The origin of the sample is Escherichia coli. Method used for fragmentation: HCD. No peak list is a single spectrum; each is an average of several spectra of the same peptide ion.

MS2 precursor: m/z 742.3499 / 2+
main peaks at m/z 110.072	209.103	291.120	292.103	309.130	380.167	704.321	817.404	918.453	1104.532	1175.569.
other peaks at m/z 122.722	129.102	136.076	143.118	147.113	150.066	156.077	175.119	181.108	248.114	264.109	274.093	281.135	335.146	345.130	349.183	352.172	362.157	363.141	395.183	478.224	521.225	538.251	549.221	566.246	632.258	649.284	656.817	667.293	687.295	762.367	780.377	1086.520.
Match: GNHAWTLPEESSR
Estimated confidence: firm
Formula: C63H94N20O22 | Theoretical neutral mass: 1482.6852 Da | Protein match: 1-deoxyxylulose-5-phosphate synthase YajO (yajO, P77735) | Residues whose order the peaks leave open: G1-N2, P8-E9
Identified fragments:
175.12: y1 +R
349.18: y3 +SS
478.22: y4 +E
704.32: y6 +PE
817.40: y7 +L
918.45: y8 +T
1104.53: y9 +W
1175.57: y10 +A
656.82: y11^2+ +H
309.13: b3 +GNH
380.17: b4 +A
566.25: b5 +W
667.29: b6 +T
780.38: b7 +L
687.30: y6-17
1086.52: y9-18
291.12: b3-18
292.10: b3-17
362.16: b4-18
363.14: b4-17
549.22: b5-17
649.28: b6-18
762.37: b7-18
281.14: a3
352.17: a4
538.25: a5
181.11: internal HA-28
209.10: internal HA
395.18: internal HAW
110.07: immonium H